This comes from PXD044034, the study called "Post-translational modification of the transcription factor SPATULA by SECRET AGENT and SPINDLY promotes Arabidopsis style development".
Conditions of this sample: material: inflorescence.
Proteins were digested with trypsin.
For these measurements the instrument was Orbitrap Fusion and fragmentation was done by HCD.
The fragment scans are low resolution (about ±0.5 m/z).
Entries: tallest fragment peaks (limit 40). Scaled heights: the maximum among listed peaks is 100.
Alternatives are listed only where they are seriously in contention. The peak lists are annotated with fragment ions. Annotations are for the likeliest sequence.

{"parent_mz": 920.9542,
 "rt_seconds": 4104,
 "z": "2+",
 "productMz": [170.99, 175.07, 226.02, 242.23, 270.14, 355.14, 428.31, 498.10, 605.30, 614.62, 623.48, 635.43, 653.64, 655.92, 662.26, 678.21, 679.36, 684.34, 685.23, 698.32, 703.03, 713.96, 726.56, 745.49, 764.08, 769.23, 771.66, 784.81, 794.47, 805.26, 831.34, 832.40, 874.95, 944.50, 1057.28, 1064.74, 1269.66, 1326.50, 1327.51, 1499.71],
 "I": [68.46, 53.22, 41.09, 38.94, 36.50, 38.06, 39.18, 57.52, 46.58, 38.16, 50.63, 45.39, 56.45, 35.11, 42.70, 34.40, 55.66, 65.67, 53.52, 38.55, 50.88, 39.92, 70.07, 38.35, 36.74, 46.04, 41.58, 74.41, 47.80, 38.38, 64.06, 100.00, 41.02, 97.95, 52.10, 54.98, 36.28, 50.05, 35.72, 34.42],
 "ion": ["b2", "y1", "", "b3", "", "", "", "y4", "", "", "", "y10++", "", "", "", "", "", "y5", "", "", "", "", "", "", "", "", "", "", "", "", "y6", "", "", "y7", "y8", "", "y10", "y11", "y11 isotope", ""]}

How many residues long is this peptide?
17 residues long.

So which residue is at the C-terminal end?
Arginine, R.

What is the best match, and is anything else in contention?
VAATGDGPDIIFWAHDR (confidence 99%)

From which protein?
Maltose/maltodextrin-binding periplasmic protein (malE, P0AEX9, Escherichia coli), residues 76 to 92.

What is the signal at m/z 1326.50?
Peak m/z 1326.50 -> y11: the last 11 residues (GPDIIFWAHDR), charge 1+.

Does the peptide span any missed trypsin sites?
Zero.